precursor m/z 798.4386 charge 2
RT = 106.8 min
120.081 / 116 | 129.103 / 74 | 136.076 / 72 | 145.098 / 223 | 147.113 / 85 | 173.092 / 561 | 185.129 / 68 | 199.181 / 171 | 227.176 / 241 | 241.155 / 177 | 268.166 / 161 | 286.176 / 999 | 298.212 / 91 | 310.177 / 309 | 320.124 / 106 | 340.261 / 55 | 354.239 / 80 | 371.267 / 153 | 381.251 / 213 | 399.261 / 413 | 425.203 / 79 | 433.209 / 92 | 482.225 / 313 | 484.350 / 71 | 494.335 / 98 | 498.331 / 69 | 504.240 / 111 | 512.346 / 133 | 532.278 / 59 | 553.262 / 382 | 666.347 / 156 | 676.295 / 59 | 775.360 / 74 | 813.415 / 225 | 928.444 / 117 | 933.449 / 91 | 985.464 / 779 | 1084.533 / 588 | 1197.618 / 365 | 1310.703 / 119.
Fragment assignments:
ion	m/z
y1	147.113
y2	310.177
y3	425.203
y4	482.225
y5	553.262
y6	666.347
y7	813.415
y8	928.444
y9	985.464
y10	1084.533
y11	1197.618
y12	1310.703
b2	173.092
b3	286.176
b4	399.261
b5	512.346
y1-H2O	129.103
b3-H2O	268.166
b4-H2O	381.251
b5-H2O	494.335
a2	145.098
a4	371.267
a5	484.350
int. AL	185.129
int. LL-CO	199.181
int. LL	227.176
int. ALL	298.212
int. GDF	320.124
int. LLL	340.261
int. GDFL	433.209
imm(F)	120.081
imm(Y)	136.076
Top candidate: TALLLVGDFLAGDYK
Match confidence: 0.99
Mods: none
Formula: C75H118N16O22
Intensity explained: 91%
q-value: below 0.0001
Observed mass: 1594.863 Da
Order not shown by the fragments: T1-A2

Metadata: Sample: Moorella thermoacetica ATCC 39073. Proteins extracted with 1% SDS and 8 M urea, sonicated, trypsin digested, C18 spin column cleanup; EASY-nano-LC 1200 coupled to Orbitrap Fusion Lumos, DDA, label-free. Conditions of this sample: strain: ATCC 39073. For digestion, trypsin was used. Instrument = Orbitrap Fusion Lumos; fragmentation = HCD.